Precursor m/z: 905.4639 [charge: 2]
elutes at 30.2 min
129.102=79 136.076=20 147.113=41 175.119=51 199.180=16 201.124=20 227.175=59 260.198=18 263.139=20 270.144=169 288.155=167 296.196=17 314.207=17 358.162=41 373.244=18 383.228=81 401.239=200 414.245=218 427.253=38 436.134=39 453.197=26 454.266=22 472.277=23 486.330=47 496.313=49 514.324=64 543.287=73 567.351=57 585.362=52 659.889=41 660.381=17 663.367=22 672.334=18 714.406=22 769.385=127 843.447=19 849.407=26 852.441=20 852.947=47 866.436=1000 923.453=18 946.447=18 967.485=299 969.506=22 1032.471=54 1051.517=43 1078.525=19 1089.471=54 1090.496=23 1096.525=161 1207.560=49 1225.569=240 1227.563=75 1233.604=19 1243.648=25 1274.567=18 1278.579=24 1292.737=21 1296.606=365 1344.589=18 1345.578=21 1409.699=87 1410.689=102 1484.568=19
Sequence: SSILLAEETPPEEPAAR
Confidence: 99%
Mods: none | Elemental formula: C78H128N20O29 | Explained intensity: 80% | Precursor neutral mass: 1808.913 Da
Fragment assignments: 175.119 -> y1, 414.245 -> y4, 543.287 -> y5, 672.334 -> y6, 769.385 -> y7, 866.436 -> y8, 967.485 -> y9, 1096.525 -> y10, 1225.569 -> y11, 1296.606 -> y12, 1409.699 -> y13, 288.155 -> b3, 401.239 -> b4, 514.324 -> b5, 585.362 -> b6, 714.406 -> b7, 843.447 -> b8, 849.407 -> y8-NH3, 1078.525 -> y10-H2O, 1207.560 -> y11-H2O, 852.947 -> y16-H2O++, 270.144 -> b3-H2O, 383.228 -> b4-H2O, 496.313 -> b5-H2O, 567.351 -> b6-H2O, 373.244 -> a4, 486.330 -> a5, 199.180 -> internal IL-CO, 201.124 -> internal SI, 227.175 -> internal IL, 296.196 -> internal SIL-H2O, 314.207 -> internal SIL, 427.253 -> internal LLAE, 453.197 -> internal PPEE

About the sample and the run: In terms of species, the sample is from Homo sapiens. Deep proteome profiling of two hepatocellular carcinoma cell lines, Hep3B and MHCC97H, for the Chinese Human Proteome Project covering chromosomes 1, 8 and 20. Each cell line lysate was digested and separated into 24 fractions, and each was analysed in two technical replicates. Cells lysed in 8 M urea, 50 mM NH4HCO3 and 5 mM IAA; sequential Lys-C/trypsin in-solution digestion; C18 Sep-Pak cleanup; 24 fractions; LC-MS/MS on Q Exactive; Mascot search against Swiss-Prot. Recorded for this sample: run type: fraction series; strain: MHCC97H; material: cells; health: hepatocellular carcinoma; method: Q Exactive, data-dependent LC-MS/MS; fraction: fraction 18. Spectra were acquired by HCD fragmentation.